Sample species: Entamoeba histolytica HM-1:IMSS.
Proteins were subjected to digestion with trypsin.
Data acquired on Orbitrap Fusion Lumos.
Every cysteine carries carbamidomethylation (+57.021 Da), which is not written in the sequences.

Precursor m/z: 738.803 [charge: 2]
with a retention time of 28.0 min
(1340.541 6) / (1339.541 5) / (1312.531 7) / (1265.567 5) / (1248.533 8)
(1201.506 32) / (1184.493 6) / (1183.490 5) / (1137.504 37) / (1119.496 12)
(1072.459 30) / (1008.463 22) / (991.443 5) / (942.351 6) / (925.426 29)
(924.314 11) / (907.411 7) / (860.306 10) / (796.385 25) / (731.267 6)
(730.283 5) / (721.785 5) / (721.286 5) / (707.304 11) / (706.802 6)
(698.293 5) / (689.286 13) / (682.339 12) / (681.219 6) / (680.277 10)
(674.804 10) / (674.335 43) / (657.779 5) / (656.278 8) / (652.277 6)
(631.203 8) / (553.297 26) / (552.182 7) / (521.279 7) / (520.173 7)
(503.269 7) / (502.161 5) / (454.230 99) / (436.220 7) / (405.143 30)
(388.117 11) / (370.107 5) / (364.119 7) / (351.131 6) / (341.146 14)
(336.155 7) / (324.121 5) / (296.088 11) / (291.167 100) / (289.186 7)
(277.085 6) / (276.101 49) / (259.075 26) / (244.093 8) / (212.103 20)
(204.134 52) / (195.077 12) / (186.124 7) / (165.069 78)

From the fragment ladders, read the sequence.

The neutral mass calculated from the precursor m/z 738.803 and charge 2+ is 1475.591 Da.

y-ion ladder, read starting at the C-terminus, from H2O plus a proton (19.018):
y2 204.134: +185.116 = possibly G + K (order not shown)
y3 291.167: +87.033 = S
y4 454.230: +163.063 = Y
y5 553.297: +99.067 = V
y6 682.339: +129.042 = E
y7 796.385: +114.046 = N
y8 925.426: +129.041 = E
y9 1072.459: +147.033 = M(+15.99)
y10 1201.506: +129.047 = E
Step from the last y ion to MH+: 275.09 = possibly M(+15.99) + Q (order not shown)

b series, reading in from the N-terminus, initial value a proton (1.007):
b2 276.101: +275.094 = possibly M(+15.99) + Q (order not shown)
b3 405.143: +129.042 = E
b4 552.182: +147.039 = M(+15.99)
b5 681.219: +129.037 = E
b7 924.314: +243.095 = possibly D + Q, or E + N, or G + W (order not shown)

What the steps support is [gap 275.094]EM(+15.99)ENEVYS[gap 185.116]; they leave the rest open.

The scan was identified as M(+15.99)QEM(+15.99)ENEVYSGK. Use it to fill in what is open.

The gap of 275.094 is M(+15.99)Q, calculated 275.094.
The gap of 185.116 is GK, calculated 185.116.
Calculated mass 1475.591 Da; observed 1475.591 Da.

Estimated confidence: high
Fragment ions: y2-H2O = 186.124; y2 = 204.134; b2-CH4SO = 212.103; int(EN) = 244.093; b2-NH3 = 259.075; b2 = 276.101; int(EM(+15.99)) = 277.085; y3 = 291.167; b3-CH4SO = 341.146; b3-NH3 = 388.117; b3 = 405.143; y4-H2O = 436.220; y4 = 454.230; int(EM(+15.99)EN) = 520.173; b4 = 552.182; y5 = 553.297; y11-H2O++ = 656.278; b5 = 681.219; y6 = 682.339; p-CH4SO++ = 706.802; p-NH3++ = 730.283; b6-CH4SO = 731.267; y7 = 796.385; b7-CH4SO = 860.306; y8-H2O = 907.411; b7 = 924.314; y8 = 925.426; y9-CH4SO = 1008.463; y9 = 1072.459; y10-CH4SO = 1137.504; y10-H2O = 1183.490; y10-H2O M+1 = 1184.493; y10 = 1201.506; y11-CH4SO = 1265.567; y11-NH3 = 1312.531